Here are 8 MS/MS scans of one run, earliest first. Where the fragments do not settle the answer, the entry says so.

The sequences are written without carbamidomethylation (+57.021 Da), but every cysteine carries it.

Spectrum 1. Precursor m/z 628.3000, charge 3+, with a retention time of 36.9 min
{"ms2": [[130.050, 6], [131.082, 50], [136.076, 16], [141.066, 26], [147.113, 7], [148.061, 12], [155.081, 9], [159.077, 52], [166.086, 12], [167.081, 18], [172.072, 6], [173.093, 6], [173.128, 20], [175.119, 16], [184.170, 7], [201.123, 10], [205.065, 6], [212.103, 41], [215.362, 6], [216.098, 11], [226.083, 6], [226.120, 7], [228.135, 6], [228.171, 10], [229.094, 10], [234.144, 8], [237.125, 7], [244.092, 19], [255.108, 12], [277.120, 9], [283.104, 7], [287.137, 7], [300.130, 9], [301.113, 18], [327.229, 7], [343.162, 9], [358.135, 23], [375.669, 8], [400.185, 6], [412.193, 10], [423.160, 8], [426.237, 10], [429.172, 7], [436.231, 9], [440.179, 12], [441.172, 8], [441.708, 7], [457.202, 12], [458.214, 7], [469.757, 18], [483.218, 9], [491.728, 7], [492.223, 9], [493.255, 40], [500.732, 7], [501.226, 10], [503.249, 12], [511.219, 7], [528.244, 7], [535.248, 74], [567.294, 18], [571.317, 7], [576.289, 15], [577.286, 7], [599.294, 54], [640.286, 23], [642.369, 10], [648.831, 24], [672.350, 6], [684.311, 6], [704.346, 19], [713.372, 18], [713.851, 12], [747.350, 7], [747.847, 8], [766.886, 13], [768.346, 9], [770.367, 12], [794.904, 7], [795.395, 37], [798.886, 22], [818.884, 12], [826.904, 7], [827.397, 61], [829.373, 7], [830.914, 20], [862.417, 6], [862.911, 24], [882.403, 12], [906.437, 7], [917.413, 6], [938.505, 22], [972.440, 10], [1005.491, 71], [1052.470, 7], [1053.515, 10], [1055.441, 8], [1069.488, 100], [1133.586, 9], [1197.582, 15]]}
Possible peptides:
  ASAGGN(deam)QVKPGFQM(ox)GGGFR: 60%
  ASAGGNQ(deam)VKPGFQM(ox)GGGFR: 35%
The peaks do not settle the modification site.
Peak labels, assuming the first: {"131.082": "a2", "141.066": "b2-H2O", "155.081": "PG internal", "159.077": "b2", "172.072": "GGG internal", "175.119": "y1", "205.065": "M(ox)G internal", "212.103": "b3-H2O", "216.098": "SAG internal", "228.135": "QV internal", "228.171": "VK internal", "244.092": "N(deam)Q internal", "287.137": "b4", "301.113": "GN(deam)Q internal", "343.162": "N(deam)QV internal", "358.135": "GGN(deam)Q internal", "400.185": "GN(deam)QV internal", "436.231": "y4", "441.172": "b6-H2O", "458.214": "y8(2+)", "493.255": "y5", "503.249": "y10-CH4SO(2+)", "535.248": "y10(2+)", "567.294": "y11-CH4SO(2+)", "576.289": "y6-CH4SO", "599.294": "y11(2+)", "640.286": "y6", "648.831": "y12(2+)", "704.346": "y13-NH3(2+)", "766.886": "y15-CH4SO(2+)", "768.346": "y7", "770.367": "y14(2+)", "795.395": "y16-CH4SO(2+)", "798.886": "y15(2+)", "818.884": "y16-NH3(2+)", "827.397": "y16(2+)", "830.914": "y17-CH4SO(2+)", "862.911": "y17(2+)", "906.437": "y18(2+)", "972.440": "y9", "1005.491": "y10-CH4SO", "1052.470": "y10-NH3", "1069.488": "y10", "1133.586": "y11-CH4SO", "1197.582": "y11"}

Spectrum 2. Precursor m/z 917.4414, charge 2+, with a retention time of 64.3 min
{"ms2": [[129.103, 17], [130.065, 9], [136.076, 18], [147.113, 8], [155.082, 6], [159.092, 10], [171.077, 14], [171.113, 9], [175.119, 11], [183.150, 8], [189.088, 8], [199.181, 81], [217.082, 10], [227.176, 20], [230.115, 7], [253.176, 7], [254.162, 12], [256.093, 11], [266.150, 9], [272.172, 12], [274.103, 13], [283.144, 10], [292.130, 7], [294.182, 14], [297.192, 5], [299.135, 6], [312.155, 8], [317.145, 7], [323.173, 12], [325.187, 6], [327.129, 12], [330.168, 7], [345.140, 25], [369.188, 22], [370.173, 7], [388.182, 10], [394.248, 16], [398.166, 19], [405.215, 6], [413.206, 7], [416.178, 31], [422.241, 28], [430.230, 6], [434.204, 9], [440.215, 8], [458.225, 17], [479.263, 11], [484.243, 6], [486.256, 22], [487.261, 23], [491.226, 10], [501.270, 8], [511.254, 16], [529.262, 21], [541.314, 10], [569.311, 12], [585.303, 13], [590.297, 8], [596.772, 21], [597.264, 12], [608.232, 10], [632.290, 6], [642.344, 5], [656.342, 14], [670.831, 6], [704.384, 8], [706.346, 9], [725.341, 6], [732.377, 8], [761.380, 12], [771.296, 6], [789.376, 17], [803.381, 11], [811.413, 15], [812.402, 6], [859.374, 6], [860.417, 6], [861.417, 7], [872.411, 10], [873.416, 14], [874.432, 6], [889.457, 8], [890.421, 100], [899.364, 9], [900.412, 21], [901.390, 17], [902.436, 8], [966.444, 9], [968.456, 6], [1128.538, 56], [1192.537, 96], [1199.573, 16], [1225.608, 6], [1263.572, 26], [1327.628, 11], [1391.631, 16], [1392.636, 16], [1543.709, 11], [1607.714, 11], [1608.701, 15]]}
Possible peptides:
  LIN(deam)TGAAPEYM(ox)AYQFK: 98%
Peak labels: {"129.103": "y1-H2O", "136.076": "Y immonium", "147.113": "y1", "199.181": "a2", "227.176": "b2", "230.115": "TGA internal", "256.093": "N(deam)TG-H2O internal", "274.103": "N(deam)TG internal", "294.182": "y2", "312.155": "IN(deam)T-H2O internal", "330.168": "IN(deam)T internal", "345.140": "N(deam)TGA internal", "405.215": "y3-NH3", "422.241": "y3", "585.303": "y4", "596.772": "y9(2+)", "632.290": "y10(2+)", "642.344": "b7", "656.342": "y5", "803.381": "y6", "966.444": "y7", "1128.538": "y9-CH4SO", "1192.537": "y9", "1199.573": "y10-CH4SO", "1263.572": "y10", "1327.628": "y12-CH4SO", "1391.631": "y12", "1392.636": "y12 M+1", "1543.709": "y14-CH4SO", "1607.714": "y14"}

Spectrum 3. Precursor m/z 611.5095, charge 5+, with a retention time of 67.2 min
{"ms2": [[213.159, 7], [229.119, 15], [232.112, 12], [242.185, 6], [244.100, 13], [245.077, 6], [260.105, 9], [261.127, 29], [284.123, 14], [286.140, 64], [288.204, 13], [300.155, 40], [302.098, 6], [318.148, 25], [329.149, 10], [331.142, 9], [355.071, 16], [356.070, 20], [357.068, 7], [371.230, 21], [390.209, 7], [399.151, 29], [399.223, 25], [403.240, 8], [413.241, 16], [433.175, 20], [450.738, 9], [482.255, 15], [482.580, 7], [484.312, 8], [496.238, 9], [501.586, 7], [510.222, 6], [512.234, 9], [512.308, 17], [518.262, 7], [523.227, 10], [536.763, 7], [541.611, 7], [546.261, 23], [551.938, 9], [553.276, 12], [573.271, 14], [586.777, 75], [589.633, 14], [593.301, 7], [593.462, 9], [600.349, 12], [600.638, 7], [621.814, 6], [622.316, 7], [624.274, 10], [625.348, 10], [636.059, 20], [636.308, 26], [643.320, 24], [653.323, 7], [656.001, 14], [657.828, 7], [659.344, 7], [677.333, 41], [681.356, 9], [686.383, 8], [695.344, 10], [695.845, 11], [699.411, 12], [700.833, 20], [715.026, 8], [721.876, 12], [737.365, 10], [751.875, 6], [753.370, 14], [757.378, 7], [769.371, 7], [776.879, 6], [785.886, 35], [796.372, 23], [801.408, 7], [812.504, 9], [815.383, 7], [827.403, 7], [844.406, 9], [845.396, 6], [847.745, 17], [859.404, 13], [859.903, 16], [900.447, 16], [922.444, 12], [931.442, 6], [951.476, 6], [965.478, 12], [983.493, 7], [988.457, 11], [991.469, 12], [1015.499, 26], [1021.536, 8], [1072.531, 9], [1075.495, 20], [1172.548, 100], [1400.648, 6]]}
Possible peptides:
  VAEVLPGEDITEDEIKELGDKM(ox)HAELR at M+1: 99%
Peak labels: {"284.123": "PGE internal", "286.140": "LGD internal", "288.204": "y2", "300.155": "b3", "302.098": "GED internal", "371.230": "a4", "399.151": "PGED internal", "399.223": "b4", "413.241": "AEVL internal", "450.738": "y7(2+)", "484.312": "a5", "512.234": "PGEDI internal", "512.308": "b5", "536.763": "y9(2+)", "593.301": "y10(2+)", "600.638": "y15(3+)", "625.348": "y5", "657.828": "y11(2+)", "677.333": "y17(3+)", "715.026": "y18(3+)", "721.876": "y12(2+)", "753.370": "y19(3+)", "796.372": "y20(3+)", "815.383": "y21(3+)", "847.745": "y22(3+)", "900.447": "y15(2+)", "922.444": "b25(3+)", "1015.499": "y8", "1072.531": "y9"}

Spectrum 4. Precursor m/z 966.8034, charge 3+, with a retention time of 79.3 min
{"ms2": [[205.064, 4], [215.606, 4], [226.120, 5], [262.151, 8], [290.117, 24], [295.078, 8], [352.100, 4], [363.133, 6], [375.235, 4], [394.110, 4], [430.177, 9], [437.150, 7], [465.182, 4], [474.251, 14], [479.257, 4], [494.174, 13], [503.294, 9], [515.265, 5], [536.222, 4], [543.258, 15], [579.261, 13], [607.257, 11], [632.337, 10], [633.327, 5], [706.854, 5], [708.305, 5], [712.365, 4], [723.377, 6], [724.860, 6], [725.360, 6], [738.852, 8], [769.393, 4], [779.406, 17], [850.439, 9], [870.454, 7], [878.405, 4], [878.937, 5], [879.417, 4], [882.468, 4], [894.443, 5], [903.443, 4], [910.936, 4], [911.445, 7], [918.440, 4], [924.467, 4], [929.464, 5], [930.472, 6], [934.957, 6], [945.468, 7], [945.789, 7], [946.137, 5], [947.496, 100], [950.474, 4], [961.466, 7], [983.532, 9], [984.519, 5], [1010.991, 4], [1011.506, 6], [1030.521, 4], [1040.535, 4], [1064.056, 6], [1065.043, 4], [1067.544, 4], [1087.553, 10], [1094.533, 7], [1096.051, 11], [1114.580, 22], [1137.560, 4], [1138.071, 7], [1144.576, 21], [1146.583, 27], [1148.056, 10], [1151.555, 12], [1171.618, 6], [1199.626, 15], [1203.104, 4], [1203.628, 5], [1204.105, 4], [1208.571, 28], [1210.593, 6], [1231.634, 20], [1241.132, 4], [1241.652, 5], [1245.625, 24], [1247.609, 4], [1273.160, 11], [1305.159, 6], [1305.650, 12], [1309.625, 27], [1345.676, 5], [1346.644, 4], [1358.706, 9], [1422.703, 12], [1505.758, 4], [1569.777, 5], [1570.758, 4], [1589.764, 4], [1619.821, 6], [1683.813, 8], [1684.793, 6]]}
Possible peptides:
  AAMM(diox)GITGLVTHNFLTGGM(ox)PAFEQISR: 55%
  AAM(diox)MGITGLVTHNFLTGGM(ox)PAFEQISR: 35%
The peaks do not settle the modification site.
Peak labels, assuming the first: {"205.064": "GM(ox) internal", "262.151": "y2", "295.078": "MM(diox) internal", "352.100": "MM(diox)G internal", "363.133": "TGGM(ox) internal", "375.235": "y3", "437.150": "b4", "465.182": "MM(diox)GI internal", "474.251": "y8(2+)", "494.174": "b5", "503.294": "y4", "579.261": "a6", "607.257": "b6", "632.337": "y5", "708.305": "b7", "738.852": "b14(2+)", "779.406": "y6", "850.439": "y7", "878.405": "b9", "878.937": "y16-CH4SO(2+)", "910.936": "y16(2+)", "911.445": "y16(2+) M+1", "929.464": "y17-CH4SO(2+)", "930.472": "y8-NH3", "945.468": "precursor-CH4SO(3+)", "947.496": "y8", "961.466": "y17(2+)", "1010.991": "y18(2+)", "1064.056": "y20-CH4SO(2+)", "1067.544": "y19(2+)", "1087.553": "y20-NH3(2+)", "1094.533": "y9", "1096.051": "y20(2+)", "1114.580": "y21-CH4SO(2+)", "1137.560": "y21-H2O(2+)", "1138.071": "y21-NH3(2+)", "1144.576": "y11-CH4SO", "1146.583": "y21(2+)", "1151.555": "y10", "1199.626": "y23-CH4SO(2+)", "1203.104": "y22(2+)", "1208.571": "y11", "1231.634": "y23(2+)", "1245.625": "y12-CH4SO", "1309.625": "y12", "1358.706": "y13-CH4SO", "1422.703": "y13", "1569.777": "y14", "1589.764": "b15", "1619.821": "y15-CH4SO", "1683.813": "y15"}

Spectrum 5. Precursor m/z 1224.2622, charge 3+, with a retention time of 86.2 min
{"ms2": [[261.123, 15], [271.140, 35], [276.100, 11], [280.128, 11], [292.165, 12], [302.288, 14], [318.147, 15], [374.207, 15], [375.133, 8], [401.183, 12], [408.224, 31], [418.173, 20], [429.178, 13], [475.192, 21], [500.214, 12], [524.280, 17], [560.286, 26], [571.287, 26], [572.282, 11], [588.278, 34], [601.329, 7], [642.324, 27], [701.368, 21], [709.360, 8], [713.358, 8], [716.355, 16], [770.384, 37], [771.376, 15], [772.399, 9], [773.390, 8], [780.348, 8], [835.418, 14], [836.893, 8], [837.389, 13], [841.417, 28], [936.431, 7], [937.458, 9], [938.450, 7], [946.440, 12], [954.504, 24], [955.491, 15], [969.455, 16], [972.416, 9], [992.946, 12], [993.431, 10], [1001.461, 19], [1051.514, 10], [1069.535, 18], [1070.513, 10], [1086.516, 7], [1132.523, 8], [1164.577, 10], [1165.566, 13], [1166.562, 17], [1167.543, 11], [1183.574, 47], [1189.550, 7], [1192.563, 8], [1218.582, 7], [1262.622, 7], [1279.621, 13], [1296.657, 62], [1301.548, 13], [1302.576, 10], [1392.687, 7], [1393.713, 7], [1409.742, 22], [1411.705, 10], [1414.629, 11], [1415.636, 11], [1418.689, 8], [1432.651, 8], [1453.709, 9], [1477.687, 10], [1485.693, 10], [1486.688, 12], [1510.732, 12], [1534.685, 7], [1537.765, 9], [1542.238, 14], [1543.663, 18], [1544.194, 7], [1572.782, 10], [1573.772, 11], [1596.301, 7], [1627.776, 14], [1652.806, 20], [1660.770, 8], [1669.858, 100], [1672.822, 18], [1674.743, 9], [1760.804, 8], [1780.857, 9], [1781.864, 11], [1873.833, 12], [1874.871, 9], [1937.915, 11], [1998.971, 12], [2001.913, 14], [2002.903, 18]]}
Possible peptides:
  AAQM(ox)GILAMM(diox)VHEQLSNQPYIINDLAGAAYKFN: 50%
  AAQM(ox)GILAM(diox)MVHEQLSNQPYIINDLAGAAYKFN: 40%
The peaks do not settle the modification site.
Peak labels, assuming the first: {"261.123": "PY internal", "271.140": "b3", "276.100": "QM(ox) internal", "280.128": "y2", "292.165": "YK internal", "318.147": "M(ox)GI internal", "374.207": "PYI internal", "408.224": "y3", "418.173": "b4", "475.192": "b5", "524.280": "b6-CH4SO", "560.286": "a6", "571.287": "y4", "588.278": "b6", "601.329": "PYIIN internal", "642.324": "y5", "701.368": "b7", "713.358": "y6", "716.355": "PYIIND internal", "770.384": "y7", "772.399": "b8", "780.348": "b14(2+)", "835.418": "y15(2+)", "836.893": "b15(2+)", "837.389": "b15(2+) M+1", "841.417": "y8", "954.504": "y9", "992.946": "b18-NH3(2+)", "1001.461": "b18(2+)", "1051.514": "y10-H2O", "1069.535": "y10", "1165.566": "y11-H2O", "1166.562": "y11-NH3", "1183.574": "y11", "1218.582": "precursor-NH3(3+)", "1279.621": "y12-NH3", "1296.657": "y12", "1302.576": "b12", "1409.742": "y13", "1414.629": "b13-NH3", "1415.636": "b13-NH3 M+1", "1485.693": "y26(2+)", "1542.238": "y27(2+)", "1572.782": "y14", "1573.772": "y14 M+1", "1652.806": "y15-NH3", "1669.858": "y15", "1780.857": "y16-NH3", "1781.864": "y16-NH3 M+1", "1873.833": "b17", "1937.915": "b18-CH4SO", "1998.971": "y18", "2001.913": "b18", "2002.903": "b18 M+1"}

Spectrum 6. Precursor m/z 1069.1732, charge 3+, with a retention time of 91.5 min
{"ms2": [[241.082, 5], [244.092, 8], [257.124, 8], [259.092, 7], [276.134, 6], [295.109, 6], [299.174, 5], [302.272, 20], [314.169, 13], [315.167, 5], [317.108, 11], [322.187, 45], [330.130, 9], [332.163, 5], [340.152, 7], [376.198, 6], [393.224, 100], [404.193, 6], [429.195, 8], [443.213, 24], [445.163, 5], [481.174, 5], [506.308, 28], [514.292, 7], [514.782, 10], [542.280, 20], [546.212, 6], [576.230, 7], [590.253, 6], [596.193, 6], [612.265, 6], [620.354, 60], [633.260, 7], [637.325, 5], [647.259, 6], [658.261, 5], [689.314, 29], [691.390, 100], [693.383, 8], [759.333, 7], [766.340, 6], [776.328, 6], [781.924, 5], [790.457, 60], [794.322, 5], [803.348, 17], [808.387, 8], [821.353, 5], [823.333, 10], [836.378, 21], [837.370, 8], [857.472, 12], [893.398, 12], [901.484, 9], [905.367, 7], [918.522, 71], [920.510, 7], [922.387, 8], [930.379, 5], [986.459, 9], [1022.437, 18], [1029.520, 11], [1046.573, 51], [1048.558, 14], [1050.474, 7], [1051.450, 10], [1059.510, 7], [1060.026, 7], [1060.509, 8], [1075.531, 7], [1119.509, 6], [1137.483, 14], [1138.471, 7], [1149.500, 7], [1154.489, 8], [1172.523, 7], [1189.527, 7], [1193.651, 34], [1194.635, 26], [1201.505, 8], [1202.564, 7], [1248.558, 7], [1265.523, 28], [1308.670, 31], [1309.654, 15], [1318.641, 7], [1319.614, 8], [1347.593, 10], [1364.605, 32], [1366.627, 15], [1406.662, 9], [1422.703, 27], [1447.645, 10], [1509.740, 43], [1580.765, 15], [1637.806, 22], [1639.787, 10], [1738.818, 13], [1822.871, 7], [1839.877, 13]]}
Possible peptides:
  LAEEVM(ox)FGEDQVTTGASNDFQQVANIAFR at M+2: 99%
Peak labels: {"241.082": "EE-H2O internal", "244.092": "DQ internal", "257.124": "QQ internal", "259.092": "EE internal", "276.134": "FQ internal", "295.109": "M(ox)F internal", "314.169": "b3", "317.108": "SND internal", "322.187": "y2", "330.130": "AEE internal", "376.198": "y3-NH3", "393.224": "y3", "404.193": "FQQ internal", "429.195": "AEEV internal", "443.213": "b4", "481.174": "M(ox)FGE internal", "506.308": "y4", "542.280": "b5", "620.354": "y5", "689.314": "b6", "691.390": "y6", "790.457": "y7", "808.387": "a7", "836.378": "b7", "893.398": "b8", "901.484": "y8-NH3", "918.522": "y8", "1022.437": "b9", "1046.573": "y9", "1137.483": "b10", "1193.651": "y10", "1265.523": "b11", "1308.670": "y11", "1347.593": "b12-NH3", "1364.605": "b12", "1422.703": "y12", "1447.645": "b13-H2O", "1509.740": "y13", "1580.765": "y14", "1637.806": "y15", "1738.818": "y16", "1822.871": "y17-NH3", "1839.877": "y17"}

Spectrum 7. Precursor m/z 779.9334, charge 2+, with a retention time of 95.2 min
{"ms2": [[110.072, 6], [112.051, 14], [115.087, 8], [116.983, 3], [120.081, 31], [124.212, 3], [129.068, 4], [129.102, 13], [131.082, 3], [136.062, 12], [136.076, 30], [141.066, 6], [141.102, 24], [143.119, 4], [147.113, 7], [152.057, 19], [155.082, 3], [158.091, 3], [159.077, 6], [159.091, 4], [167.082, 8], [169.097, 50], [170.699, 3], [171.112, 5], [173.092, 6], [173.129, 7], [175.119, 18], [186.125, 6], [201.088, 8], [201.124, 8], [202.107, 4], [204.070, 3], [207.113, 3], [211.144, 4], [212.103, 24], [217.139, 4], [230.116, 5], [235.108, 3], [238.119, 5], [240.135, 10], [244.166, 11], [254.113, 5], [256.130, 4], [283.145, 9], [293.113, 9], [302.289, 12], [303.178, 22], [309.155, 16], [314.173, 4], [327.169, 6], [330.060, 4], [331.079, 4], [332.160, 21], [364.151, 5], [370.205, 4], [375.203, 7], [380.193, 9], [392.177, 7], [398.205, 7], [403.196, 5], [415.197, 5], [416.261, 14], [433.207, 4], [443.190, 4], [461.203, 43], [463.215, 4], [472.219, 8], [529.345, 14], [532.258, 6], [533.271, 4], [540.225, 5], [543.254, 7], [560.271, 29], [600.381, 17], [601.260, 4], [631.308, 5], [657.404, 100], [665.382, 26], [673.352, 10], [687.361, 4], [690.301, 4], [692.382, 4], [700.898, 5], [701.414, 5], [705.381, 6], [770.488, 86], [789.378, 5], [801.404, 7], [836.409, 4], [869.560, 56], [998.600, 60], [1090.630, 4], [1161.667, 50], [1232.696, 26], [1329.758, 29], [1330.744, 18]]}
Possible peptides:
  ASAPAYEVLGALLGAR: 99%
Peak labels: {"129.068": "GA internal", "131.082": "a2", "136.076": "Y immonium", "141.066": "b2-H2O", "141.102": "AP-CO internal", "143.119": "LG-CO internal", "158.091": "y1-NH3", "159.077": "b2", "169.097": "AP internal", "171.112": "LG internal", "175.119": "y1", "207.113": "AY-CO internal", "212.103": "b3-H2O", "230.116": "b3", "235.108": "AY internal", "238.119": "SAP-H2O internal", "240.135": "APA internal", "256.130": "SAP internal", "293.113": "YE internal", "303.178": "y3", "309.155": "b4-H2O", "327.169": "b4", "332.160": "PAY internal", "364.151": "AYE internal", "380.193": "b5-H2O", "398.205": "b5", "403.196": "APAY internal", "416.261": "y4", "461.203": "PAYE internal", "529.345": "y5", "543.254": "b6-H2O", "560.271": "PAYEV internal", "600.381": "y6", "657.404": "y7", "665.382": "y13(2+)", "673.352": "PAYEVL internal", "690.301": "b7", "692.382": "y14-NH3(2+)", "700.898": "y14(2+)", "770.488": "y8", "789.378": "b8", "869.560": "y9", "998.600": "y10", "1161.667": "y11", "1232.696": "y12", "1329.758": "y13"}

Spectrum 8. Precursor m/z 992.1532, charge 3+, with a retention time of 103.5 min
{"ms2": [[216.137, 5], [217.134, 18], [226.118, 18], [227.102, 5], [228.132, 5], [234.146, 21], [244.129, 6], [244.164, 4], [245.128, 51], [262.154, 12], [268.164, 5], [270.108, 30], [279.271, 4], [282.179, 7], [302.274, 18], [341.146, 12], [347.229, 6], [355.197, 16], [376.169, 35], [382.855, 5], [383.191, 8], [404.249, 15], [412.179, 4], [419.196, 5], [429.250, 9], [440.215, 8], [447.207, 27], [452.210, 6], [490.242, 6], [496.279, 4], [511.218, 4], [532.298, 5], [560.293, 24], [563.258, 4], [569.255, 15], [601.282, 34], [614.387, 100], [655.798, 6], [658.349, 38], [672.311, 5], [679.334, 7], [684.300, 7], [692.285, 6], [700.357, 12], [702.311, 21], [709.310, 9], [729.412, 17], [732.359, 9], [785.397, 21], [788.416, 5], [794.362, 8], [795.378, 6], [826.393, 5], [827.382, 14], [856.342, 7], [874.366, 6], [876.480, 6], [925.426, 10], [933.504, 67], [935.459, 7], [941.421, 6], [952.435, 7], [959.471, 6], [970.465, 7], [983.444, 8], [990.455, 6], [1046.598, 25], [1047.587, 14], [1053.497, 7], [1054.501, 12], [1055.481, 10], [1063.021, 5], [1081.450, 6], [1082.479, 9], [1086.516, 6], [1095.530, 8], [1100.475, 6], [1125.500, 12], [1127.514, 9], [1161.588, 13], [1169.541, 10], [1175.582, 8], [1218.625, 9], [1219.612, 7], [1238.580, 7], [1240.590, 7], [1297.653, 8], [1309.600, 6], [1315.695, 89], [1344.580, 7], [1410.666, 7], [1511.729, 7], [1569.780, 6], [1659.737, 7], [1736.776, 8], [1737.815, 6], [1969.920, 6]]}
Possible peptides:
  AIPFMPQPENLDGTM(ox)PGDIGFDPLGLSK at M+1: 99%
Peak labels: {"216.137": "y2-H2O", "234.146": "y2", "268.164": "PLG internal", "270.108": "PGD internal", "282.179": "b3", "341.146": "PEN internal", "347.229": "y3", "376.169": "PFM internal", "383.191": "PGDI internal", "404.249": "y4", "429.250": "b4", "440.215": "PGDIG internal", "532.298": "a5", "560.293": "b5", "569.255": "PENLD internal", "601.282": "PFMPQ internal", "614.387": "y6", "658.349": "y13(2+)", "729.412": "y7", "785.397": "b7", "876.480": "y8", "933.504": "y9", "1046.598": "y10", "1086.516": "y21-NH3(2+)", "1218.625": "y12", "1297.653": "y13-H2O", "1315.695": "y13", "1410.666": "b13", "1511.729": "b14", "1737.815": "b16-H2O"}

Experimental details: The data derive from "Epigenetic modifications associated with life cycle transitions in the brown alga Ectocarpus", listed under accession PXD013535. Organism of origin: Ectocarpus siliculosus. The peptides come from proteins digested with trypsin. Note that the data were acquired on Q Exactive HF-X with HCD fragmentation.